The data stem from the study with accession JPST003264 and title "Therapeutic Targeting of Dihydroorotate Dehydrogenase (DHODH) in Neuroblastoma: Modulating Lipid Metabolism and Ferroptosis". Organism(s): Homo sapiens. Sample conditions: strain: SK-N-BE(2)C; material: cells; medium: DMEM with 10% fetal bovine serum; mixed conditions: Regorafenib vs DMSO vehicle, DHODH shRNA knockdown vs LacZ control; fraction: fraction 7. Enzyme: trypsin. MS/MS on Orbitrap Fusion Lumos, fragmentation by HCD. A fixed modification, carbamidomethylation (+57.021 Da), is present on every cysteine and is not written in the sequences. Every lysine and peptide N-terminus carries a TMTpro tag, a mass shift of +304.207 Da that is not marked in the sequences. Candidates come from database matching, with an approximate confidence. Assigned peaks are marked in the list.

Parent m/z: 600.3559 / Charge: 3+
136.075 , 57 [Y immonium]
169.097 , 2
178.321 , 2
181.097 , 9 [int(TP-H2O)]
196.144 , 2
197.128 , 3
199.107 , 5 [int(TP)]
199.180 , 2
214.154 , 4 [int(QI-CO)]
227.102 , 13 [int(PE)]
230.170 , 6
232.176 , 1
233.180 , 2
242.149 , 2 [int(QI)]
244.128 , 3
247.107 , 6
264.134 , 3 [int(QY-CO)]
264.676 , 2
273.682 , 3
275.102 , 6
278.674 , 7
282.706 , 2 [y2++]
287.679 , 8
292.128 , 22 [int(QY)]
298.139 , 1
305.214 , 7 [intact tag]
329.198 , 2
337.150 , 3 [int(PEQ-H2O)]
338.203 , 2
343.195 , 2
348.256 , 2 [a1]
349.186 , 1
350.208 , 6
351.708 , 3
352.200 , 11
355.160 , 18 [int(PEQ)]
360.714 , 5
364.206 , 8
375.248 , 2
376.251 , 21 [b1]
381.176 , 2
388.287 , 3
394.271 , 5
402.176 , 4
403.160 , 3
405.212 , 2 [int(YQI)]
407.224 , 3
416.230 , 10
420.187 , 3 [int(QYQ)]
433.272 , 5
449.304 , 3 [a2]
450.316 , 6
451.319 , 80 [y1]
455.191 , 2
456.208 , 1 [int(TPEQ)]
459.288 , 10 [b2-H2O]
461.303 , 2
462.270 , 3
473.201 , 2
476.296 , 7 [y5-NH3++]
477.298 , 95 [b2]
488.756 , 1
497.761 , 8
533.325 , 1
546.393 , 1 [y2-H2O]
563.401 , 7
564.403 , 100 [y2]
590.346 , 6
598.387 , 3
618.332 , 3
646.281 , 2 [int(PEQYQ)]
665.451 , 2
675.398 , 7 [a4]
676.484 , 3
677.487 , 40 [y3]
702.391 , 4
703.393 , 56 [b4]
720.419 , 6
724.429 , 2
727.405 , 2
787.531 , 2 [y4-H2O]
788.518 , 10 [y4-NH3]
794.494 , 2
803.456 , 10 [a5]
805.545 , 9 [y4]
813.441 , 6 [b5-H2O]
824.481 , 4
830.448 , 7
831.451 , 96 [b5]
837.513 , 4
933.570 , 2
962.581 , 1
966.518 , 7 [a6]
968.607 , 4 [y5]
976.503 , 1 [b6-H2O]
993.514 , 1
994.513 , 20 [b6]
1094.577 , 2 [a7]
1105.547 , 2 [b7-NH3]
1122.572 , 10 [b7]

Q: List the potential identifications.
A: ATPEQYQILK, probability 0.99

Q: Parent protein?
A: Farnesyl pyrophosphate synthase (FDPS, P14324), residues 344 to 353.

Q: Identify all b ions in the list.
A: b1, b2, b4, b5, b6 and b7.

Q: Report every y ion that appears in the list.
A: y1, y2, y3, y4 and y5.